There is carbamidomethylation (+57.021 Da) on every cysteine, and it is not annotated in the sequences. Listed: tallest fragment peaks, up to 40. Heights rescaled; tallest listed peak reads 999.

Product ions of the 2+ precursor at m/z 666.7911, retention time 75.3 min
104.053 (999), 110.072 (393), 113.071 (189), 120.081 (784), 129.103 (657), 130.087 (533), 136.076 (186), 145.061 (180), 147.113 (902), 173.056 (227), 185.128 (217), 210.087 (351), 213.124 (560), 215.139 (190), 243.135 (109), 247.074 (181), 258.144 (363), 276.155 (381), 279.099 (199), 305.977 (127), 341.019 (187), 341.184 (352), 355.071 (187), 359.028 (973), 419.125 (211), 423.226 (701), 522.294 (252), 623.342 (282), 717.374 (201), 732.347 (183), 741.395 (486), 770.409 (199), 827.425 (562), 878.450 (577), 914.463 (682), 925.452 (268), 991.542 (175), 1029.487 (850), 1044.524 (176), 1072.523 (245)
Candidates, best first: {"N[Deamidated]GMDSGFTVFEK": "98%"}
Modified residues: deamidation on N1 | Molecular formula: C58H85N13O21S | Precursor mass error: -2.0 ppm | Matched intensity: 58% | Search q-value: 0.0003 | Source protein: V-type ATP synthase subunit C (atpC, Q184E5) | Position in protein: 252-263 | Taxon: Clostridioides difficile | Stretches of unproven order: N1-G2
Explained peaks: {"104.053": "imm. M", "120.081": "imm. F", "129.103": "y1-18", "130.087": "y1-17", "145.061": "a2", "147.113": "y1", "173.056": "b2", "247.074": "internal MD", "258.144": "y2-18", "276.155": "y2", "419.125": "b4", "423.226": "y3", "522.294": "y4", "623.342": "y5", "770.409": "y6", "827.425": "y7", "914.463": "y8", "1029.487": "y9"}

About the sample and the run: Source species: Clostridioides difficile 630. Recorded for this sample: strain: 630; material: spores; extract: total spore proteins, urea 8 M. Enzyme used for proteolysis: trypsin. Tandem mass spectra were obtained on Q Exactive HF by means of HCD fragmentation.